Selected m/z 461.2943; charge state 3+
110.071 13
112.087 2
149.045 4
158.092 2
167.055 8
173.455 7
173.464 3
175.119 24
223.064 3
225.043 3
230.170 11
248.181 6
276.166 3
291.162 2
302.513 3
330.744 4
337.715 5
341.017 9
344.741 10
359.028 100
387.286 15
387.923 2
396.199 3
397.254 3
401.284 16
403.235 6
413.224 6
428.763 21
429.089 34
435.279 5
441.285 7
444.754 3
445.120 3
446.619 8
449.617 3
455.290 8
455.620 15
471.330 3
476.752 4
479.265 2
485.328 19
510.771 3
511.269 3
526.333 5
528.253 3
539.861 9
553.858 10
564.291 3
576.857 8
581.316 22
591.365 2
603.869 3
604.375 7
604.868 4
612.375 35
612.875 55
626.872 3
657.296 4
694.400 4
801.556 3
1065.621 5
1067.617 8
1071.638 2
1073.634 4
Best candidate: (tmt)-TK(tmt)IPAHTR
Posterior probability: 99%
Backbone bonds with an ion: 6 of 7 | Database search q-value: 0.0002 | Taxon: Homo sapiens | Observed mass: 1380.861 Da | Order taken from the database: P4-A5
Fragment annotation: 175.12 y1 | 581.32 y5 | 485.33 b5(2+) | 401.28 b3(2+) | 455.62 precursor-NH3(3+) | 110.07 imm. H | 230.17 whole tag | 553.86 b6(2+) | 344.74 b2(2+) | 455.29 precursor-H2O(3+) | 604.38 b7(2+) | 413.22 y3 | 526.33 y7(2+) | 694.40 y6 | 396.20 y3-NH3 | 564.29 y5-NH3 | 801.56 b3 | 276.17 y2 | 112.09 imm. R-NH3 | 158.09 y1-NH3 | 291.16 y5(2+)

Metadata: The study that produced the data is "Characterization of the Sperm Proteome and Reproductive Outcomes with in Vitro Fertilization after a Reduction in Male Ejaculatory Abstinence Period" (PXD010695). Sample: Homo sapiens. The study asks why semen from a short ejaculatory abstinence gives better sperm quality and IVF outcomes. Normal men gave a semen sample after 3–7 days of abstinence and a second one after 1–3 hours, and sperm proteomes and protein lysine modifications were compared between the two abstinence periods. Recorded for this sample: material: sperm from semen; clinical group: normal. Protein digestion was performed with trypsin. Spectra were recorded on Orbitrap Fusion using HCD fragmentation.